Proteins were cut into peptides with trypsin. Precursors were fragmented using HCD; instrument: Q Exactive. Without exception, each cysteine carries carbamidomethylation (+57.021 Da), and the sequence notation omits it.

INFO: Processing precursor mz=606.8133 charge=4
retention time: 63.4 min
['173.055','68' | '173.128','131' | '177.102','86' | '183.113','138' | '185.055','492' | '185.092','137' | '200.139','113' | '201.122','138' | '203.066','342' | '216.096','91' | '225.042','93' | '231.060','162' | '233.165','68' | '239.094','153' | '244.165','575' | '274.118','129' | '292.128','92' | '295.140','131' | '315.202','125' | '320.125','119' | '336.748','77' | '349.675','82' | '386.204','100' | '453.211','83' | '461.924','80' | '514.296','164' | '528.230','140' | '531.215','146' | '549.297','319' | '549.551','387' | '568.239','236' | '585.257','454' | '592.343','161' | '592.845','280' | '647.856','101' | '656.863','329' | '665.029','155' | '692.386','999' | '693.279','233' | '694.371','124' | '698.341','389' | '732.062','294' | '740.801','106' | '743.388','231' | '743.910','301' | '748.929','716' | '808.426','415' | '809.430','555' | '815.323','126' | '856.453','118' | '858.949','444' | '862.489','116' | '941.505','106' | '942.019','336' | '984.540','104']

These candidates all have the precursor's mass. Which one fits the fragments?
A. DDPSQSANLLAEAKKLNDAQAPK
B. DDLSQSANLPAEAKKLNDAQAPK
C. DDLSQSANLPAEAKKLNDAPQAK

The answer is A. Matched b and y ions: 15 for A, 12 for B and 10 for C.

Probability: 99%
Peak identities: 203.07 [a2]; 231.06 [b2]; 244.17 [y2]; 315.20 [y3]; 386.20 [int SANL]; 461.92 [y13^3]; 514.30 [y5]; 549.30 [y21^4]; 549.55 [y21^4 M+1]; 592.34 [y11^2]; 647.86 [y12-H2O^2]; 656.86 [y12^2]; 692.39 [y13^2]; 732.06 [y21^3]; 748.93 [y14^2]; 815.32 [b8]; 856.45 [y8]; 862.49 [y16^2]; 941.51 [y18^2]; 984.54 [y9]